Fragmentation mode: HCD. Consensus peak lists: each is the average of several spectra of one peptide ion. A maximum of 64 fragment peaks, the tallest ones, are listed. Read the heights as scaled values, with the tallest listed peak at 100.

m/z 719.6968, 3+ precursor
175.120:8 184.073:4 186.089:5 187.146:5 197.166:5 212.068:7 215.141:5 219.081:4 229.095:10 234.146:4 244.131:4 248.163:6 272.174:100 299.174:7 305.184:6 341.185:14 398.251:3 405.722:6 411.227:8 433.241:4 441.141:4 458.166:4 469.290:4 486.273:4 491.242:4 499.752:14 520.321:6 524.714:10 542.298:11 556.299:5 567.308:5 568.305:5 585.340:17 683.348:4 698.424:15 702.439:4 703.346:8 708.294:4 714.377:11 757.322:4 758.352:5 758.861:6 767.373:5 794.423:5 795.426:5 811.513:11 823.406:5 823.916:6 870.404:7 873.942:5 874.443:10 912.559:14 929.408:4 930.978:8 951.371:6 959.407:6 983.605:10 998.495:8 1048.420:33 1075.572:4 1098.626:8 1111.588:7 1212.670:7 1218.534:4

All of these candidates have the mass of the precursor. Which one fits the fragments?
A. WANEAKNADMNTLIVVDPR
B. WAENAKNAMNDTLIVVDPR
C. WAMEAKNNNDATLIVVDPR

Best fit: C

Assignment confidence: confident
Annotated peaks:
175.120 y1
272.174 y2
486.273 y4
585.340 y5
698.424 y6
811.513 y7
912.559 y8
983.605 y9
1098.626 y10
1212.670 y11
411.227 int VVDP
458.166 int NNND